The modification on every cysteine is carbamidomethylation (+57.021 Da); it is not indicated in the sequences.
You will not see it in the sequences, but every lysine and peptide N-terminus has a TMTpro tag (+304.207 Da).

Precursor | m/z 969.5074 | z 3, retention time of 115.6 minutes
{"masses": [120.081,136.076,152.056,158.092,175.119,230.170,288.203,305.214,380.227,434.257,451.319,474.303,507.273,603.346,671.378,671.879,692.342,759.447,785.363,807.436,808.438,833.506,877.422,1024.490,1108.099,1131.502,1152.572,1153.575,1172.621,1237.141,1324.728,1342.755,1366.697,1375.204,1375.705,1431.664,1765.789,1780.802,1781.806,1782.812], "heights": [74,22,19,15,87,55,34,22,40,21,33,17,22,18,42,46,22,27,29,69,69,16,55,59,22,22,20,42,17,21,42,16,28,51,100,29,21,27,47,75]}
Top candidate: EEEAGGFIAN(deam)LEPVSLADREVISR [0.75]
Observed mass: 2905.500 Da
Fragment assignments: 175.119 [y1], 474.303 [y4], 603.346 [y5], 759.447 [y6], 380.227 [y6^2], 671.378 [y12^2], 1108.099 [y21^2], 1237.141 [y23^2], 434.257 [b1], 692.342 [b3], 877.422 [b6], 1024.490 [b7], 1366.697 [b23^2], 158.092 [y1-17], 1324.728 [y12-17], 120.081 [imm(F)], 305.214 [tag ion], 671.879 [y12^2 13C]

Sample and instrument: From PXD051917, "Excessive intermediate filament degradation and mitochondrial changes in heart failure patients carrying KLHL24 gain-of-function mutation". Sample from Homo sapiens. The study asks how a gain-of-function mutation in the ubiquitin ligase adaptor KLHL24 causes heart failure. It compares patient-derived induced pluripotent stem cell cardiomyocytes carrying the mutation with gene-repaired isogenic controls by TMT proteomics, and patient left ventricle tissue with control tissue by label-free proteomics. Digestion enzyme: trypsin. MS2 spectra: HCD, acquired on Orbitrap Exploris 480.